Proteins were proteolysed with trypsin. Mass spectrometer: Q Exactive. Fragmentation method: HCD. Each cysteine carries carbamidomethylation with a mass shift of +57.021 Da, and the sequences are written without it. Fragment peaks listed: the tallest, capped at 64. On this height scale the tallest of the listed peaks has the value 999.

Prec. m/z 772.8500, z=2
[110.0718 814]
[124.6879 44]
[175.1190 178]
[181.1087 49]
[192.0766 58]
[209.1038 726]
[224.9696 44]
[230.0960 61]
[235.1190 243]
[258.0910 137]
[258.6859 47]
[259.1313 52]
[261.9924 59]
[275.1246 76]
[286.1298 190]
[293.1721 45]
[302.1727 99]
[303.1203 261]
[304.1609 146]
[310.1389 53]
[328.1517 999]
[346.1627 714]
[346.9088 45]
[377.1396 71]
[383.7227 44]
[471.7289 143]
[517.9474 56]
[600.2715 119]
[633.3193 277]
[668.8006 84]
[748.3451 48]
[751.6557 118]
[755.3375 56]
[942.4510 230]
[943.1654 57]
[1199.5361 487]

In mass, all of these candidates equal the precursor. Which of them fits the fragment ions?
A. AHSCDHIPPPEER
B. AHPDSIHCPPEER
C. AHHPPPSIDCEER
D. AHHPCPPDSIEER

Option D: AHHPCPPDSIEER.

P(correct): 0.99
Marked peaks:
110.0718 imm. H
175.1190 y1
181.1087 a2
209.1038 b2
230.0960 int PC-CO
235.1190 int HP
258.0910 int PC
275.1246 int HH
304.1609 y2
310.1389 int PPD
328.1517 b3-H2O
346.1627 b3
471.7289 y8++
600.2715 y10++
633.3193 y5
668.8006 y11++
748.3451 y6
942.4510 y8
1199.5361 y10